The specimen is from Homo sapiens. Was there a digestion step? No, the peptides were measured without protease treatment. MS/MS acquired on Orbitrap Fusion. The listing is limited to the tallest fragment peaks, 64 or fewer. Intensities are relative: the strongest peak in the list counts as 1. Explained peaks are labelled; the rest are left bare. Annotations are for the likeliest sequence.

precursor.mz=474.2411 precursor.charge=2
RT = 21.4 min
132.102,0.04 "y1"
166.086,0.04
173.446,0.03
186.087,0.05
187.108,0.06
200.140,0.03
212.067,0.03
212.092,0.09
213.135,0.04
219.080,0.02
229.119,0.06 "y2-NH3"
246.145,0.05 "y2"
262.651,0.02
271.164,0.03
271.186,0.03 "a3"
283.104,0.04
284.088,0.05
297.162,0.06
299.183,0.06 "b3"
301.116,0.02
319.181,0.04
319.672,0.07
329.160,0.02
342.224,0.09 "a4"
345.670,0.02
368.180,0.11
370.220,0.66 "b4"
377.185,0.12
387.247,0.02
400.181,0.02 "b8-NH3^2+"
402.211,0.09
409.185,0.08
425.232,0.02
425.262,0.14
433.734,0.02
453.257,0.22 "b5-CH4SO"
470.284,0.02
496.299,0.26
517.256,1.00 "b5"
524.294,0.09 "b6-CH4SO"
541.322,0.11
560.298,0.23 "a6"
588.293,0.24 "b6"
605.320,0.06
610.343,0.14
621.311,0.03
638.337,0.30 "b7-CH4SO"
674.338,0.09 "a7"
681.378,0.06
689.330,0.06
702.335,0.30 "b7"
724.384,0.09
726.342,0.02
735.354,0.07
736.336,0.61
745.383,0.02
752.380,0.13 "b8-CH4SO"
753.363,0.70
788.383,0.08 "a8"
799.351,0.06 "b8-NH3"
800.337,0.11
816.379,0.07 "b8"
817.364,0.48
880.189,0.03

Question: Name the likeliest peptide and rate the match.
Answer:
1. RAAAM[+15.9949]ANNL: firm, 99%